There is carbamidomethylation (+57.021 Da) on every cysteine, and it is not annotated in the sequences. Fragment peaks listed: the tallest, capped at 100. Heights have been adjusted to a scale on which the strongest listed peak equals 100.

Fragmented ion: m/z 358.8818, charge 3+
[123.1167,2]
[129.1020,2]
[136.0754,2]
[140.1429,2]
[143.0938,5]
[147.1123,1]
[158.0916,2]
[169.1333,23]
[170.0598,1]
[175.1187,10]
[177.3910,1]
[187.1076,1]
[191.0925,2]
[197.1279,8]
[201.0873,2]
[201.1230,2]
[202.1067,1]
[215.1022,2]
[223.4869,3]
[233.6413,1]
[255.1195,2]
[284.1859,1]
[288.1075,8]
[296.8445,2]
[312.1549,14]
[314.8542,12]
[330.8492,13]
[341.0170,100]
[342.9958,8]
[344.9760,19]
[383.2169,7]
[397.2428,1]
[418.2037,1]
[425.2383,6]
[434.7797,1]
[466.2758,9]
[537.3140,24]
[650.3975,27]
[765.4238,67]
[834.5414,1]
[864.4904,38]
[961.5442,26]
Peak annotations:
175.1187 → y1
466.2758 → y3
233.6413 → y3²⁺
537.3140 → y4
765.4238 → y6
383.2169 → y6²⁺
864.4904 → y7
961.5442 → y8
158.0916 → y1-NH3
169.1333 → PV-CO internal
197.1279 → PV internal
425.2383 → PVEV internal
136.0754 → immonium Y
Top hit: LPVEVAYKR, firm, 99%
PTMs: none
Molecular formula: C50H83N13O13
Precursor mass error: +0.2 ppm
Protein: Plectin (Plec, Q9QXS1)
Protein's organism: Mus musculus

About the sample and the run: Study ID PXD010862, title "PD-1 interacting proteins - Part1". Sample organism: Mus musculus. The study identifies proteins interacting with the coinhibitory receptor PD-1 in primary mouse CD4+ effector T cells by affinity purification of endogenously Twin-Strep-tagged PD-1 followed by mass spectrometry. Cells from PD-1-OST knock-in mice and from wild-type control mice were left unstimulated or treated with pervanadate for 2, 5 or 15 min, in three independent biological replicates. Conditions of this sample: material: CD4+ effector T cells; extract: Strep-Tactin affinity purification of PD-1 complexes. Digestion enzyme: trypsin. The spectra were recorded on Orbitrap Fusion Lumos. The software merged each recognised isotope cluster into one peak at charge 1.